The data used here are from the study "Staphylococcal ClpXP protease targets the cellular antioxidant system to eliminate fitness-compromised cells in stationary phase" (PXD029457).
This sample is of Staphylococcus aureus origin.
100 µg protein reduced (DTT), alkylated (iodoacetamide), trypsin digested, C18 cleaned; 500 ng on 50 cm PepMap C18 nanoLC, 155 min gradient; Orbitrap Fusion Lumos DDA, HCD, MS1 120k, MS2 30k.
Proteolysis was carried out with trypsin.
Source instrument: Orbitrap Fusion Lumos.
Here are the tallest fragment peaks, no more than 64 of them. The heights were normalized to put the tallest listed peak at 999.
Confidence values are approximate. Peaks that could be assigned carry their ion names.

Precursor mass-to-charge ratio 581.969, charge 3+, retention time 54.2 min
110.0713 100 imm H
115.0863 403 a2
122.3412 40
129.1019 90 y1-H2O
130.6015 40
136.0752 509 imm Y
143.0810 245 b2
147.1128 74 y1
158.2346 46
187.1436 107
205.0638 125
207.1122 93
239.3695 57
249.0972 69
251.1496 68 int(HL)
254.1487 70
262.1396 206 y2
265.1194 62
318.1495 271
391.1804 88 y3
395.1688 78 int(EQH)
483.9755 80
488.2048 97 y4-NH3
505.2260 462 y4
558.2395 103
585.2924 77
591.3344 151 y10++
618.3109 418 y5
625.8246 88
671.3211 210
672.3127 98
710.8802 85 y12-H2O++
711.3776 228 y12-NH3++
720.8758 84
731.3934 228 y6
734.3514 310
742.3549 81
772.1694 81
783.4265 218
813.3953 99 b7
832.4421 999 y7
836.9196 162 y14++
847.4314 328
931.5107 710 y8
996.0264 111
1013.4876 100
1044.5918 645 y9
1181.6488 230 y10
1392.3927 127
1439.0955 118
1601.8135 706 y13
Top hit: AAYEQHLVTLLNEDK
Estimated probability: 0.99
Modifications: none
Monoisotopic mass: 1742.8839 Da
Matched intensity: 69%
Bond coverage: 12 of 14
Organism: Staphylococcus aureus
Neutral mass: 1742.885 Da
Order taken from the database: Y3-Q5